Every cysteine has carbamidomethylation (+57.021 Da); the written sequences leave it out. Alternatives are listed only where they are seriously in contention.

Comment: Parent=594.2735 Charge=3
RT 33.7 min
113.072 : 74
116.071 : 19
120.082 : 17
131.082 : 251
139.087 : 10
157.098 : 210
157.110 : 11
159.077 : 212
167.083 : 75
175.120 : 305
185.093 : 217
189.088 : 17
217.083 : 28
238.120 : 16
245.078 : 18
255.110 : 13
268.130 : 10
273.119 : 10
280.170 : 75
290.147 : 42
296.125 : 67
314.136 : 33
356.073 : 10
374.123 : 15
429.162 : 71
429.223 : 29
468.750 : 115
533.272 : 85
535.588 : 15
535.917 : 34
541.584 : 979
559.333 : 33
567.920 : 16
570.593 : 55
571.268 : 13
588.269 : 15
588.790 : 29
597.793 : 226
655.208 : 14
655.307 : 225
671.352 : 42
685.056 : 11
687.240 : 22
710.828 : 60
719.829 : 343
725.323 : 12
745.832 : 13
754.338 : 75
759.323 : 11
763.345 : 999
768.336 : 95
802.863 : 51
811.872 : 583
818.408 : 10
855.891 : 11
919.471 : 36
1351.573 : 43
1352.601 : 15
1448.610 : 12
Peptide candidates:
1. ASPSEDEETFELRDR (99%)
Mods: none | Formula: C73H113N21O31 | Explained intensity: 92%
Ion assignments:
y12(2+)	763.345
y13(3+)	541.584
y13(2+)	811.872
y11(2+)	719.829
y1	175.120
a2	131.082
y9(2+)	597.793
y10(2+)	655.307
internal SP	185.093
b2	159.077
internal SP-CO	157.098
y7(2+)	468.750
y8(2+)	533.272
y4(2+)	280.170
internal SP-H2O	167.083
y12-H2O(2+)	754.338
internal PSED	429.162
internal PSE-H2O	296.125
y11-H2O(2+)	710.828
y14(3+)	570.593
y13-H2O(2+)	802.863
y2	290.147
y5-NH3	671.352
y7-NH3	919.471
y4	559.333
internal PSE	314.136
y9-H2O(2+)	588.790
y3-NH3	429.223
internal SE	217.083
internal ED	245.078
internal SE-CO	189.088
imm. F	120.082
b3-H2O	238.120
parent-H2O(3+)	588.269
internal EDE	374.123
y1-H2O	157.110
y2-NH3	273.119

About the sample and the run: Species of origin: Homo sapiens. The spectra were recorded with HCD fragmentation.